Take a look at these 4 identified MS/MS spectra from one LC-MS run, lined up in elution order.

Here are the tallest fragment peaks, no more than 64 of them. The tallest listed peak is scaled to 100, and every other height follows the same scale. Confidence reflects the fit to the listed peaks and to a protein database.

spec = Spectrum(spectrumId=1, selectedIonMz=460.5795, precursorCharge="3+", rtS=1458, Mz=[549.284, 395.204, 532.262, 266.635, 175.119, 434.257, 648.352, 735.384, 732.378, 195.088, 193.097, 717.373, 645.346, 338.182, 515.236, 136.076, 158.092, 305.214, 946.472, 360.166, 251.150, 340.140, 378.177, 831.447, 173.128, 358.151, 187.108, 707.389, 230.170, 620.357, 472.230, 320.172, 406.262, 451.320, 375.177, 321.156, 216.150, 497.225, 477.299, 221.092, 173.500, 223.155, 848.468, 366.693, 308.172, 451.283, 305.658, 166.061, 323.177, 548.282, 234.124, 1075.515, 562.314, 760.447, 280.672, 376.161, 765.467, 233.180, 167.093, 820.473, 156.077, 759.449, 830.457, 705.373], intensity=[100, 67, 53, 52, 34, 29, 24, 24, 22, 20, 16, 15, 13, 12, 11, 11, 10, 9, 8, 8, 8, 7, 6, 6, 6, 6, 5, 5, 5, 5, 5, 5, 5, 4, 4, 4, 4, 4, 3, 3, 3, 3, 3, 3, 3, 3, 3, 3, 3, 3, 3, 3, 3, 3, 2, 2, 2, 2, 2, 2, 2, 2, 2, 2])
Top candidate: (+304.21)-EDVSLHGYR
Assignment confidence: high
Explained peaks: 136.076 immonium Y, 158.092 y1-NH3, 167.093 HG-CO internal, 175.119 y1, 187.108 VS internal, 193.097 GY-CO internal, 195.088 HG internal, 221.092 GY internal, 223.155 LH-CO internal, 251.150 LH internal, 266.635 y4^2, 305.214 tag ion, 308.172 LHG internal, 320.172 y2-H2O, 321.156 y2-NH3, 323.177 y5^2, 338.182 y2, 358.151 HGY internal, 366.693 y6^2, 378.177 y3-NH3, 395.204 y3, 406.262 a1, 434.257 b1, 515.236 y4-NH3, 532.262 y4, 549.284 b2, 620.357 a3, 645.346 y5, 648.352 b3, 707.389 a4, 717.373 b4-H2O, 732.378 y6, 735.384 b4, 820.473 a5, 830.457 b5-H2O, 831.447 y7, 848.468 b5, 946.472 y8

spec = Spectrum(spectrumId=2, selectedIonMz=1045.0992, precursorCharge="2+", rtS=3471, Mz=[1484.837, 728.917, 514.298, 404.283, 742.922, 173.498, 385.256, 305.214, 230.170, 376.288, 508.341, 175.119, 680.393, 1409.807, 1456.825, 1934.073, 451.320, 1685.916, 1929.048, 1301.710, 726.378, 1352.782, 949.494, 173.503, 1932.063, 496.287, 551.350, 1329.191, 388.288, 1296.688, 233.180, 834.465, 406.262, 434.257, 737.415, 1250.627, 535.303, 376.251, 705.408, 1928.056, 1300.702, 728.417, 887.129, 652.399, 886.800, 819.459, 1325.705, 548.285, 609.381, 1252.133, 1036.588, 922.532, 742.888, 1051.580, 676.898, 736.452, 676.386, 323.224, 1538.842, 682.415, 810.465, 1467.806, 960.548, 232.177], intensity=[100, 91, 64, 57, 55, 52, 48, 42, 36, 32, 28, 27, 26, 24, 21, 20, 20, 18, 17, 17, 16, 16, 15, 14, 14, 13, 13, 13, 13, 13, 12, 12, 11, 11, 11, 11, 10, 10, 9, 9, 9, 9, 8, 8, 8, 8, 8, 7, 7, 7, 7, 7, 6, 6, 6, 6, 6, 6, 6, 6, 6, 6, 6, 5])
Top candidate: (+304.21)-VFEGPPK(+304.21)PDEPLR
Assignment confidence: high
Explained peaks: 175.119 y1, 305.214 tag ion, 376.288 a1, 385.256 y3, 404.283 b1, 496.287 y4-H2O, 514.298 y4, 551.350 b2, 652.399 a3, 676.898 y9^2, 680.393 b3, 682.415 b7^2, 705.408 y10^2, 726.378 y6, 737.415 b4, 834.465 b5, 1036.588 precursor-NH3^2, 1352.782 y9, 1409.807 y10, 1538.842 y11, 1685.916 y12

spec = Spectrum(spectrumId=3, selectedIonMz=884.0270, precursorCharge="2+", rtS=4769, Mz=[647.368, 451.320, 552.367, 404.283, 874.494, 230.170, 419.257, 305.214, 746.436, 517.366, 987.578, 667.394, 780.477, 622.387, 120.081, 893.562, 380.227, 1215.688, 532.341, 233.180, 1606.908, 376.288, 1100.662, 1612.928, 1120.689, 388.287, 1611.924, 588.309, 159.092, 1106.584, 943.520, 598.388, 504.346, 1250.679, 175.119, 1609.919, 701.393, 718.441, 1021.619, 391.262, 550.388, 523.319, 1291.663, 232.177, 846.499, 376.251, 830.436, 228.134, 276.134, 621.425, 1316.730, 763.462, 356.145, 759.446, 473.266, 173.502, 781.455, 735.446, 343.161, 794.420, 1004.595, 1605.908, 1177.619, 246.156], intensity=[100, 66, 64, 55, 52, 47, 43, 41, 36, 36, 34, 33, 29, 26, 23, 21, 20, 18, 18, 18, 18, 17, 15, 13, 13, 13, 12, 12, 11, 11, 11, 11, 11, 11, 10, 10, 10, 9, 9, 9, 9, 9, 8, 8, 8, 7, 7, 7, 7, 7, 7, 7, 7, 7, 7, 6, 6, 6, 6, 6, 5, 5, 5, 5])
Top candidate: (+304.21)-NLDVQLLDTK(+304.21)
Assignment confidence: high
Explained peaks: 228.134 VQ internal, 305.214 tag ion, 343.161 DVQ internal, 391.262 a1, 419.257 b1, 451.320 y1, 504.346 a2, 532.341 b2, 552.367 y2, 647.368 b3, 667.394 y3, 718.441 a4, 746.436 b4, 780.477 y4, 846.499 a5, 874.494 b5, 893.562 y5, 987.578 b6, 1004.595 y6-NH3, 1021.619 y6, 1100.662 b7, 1120.689 y7, 1215.688 b8, 1316.730 b9

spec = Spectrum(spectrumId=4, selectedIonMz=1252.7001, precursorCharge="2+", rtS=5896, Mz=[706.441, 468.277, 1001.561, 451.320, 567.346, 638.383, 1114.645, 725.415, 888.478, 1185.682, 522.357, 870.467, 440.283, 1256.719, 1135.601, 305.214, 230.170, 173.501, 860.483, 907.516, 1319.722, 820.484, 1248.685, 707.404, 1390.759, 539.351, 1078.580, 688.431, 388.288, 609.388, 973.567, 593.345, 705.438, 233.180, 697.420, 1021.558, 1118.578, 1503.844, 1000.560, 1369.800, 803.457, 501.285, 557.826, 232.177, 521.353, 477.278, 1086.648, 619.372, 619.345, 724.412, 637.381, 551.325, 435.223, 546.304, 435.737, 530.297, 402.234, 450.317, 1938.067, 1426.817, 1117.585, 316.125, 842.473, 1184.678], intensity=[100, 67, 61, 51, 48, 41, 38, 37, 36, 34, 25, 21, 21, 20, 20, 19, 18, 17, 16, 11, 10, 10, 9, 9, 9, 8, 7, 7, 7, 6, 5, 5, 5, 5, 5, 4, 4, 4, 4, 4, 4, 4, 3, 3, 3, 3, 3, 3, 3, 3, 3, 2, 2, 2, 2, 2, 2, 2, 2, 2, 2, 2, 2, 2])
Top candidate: (+304.21)-YVASYLLAALGGNSNPSAK(+304.21)
Assignment confidence: high
Explained peaks: 305.214 tag ion, 316.125 NSN internal, 435.223 ASYL internal, 440.283 a1, 451.320 y1, 468.277 b1, 522.357 y2, 539.351 a2, 567.346 b2, 609.388 y3, 638.383 b3, 688.431 y4-H2O, 697.420 a4, 706.441 y4, 707.404 b4-H2O, 725.415 b4, 803.457 y5-NH3, 820.484 y5, 860.483 a5, 870.467 b5-H2O, 888.478 b5, 907.516 y6, 973.567 a6, 1001.561 b6, 1021.558 y7, 1078.580 y8, 1086.648 a7, 1114.645 b7, 1117.585 y9-H2O, 1118.578 y9-NH3, 1135.601 y9, 1185.682 b8, 1248.685 y10, 1256.719 b9, 1319.722 y11, 1369.800 b10, 1390.759 y12, 1426.817 b11, 1503.844 y13, 1938.067 y17

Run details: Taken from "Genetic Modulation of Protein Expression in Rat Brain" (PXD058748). Taxon: Rattus norvegicus. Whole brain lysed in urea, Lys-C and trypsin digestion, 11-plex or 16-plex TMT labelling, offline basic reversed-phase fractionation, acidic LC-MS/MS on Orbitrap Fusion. Sample details: material: whole brain. Protease for the digest: trypsin. Spectra were recorded on Orbitrap Fusion using HCD fragmentation.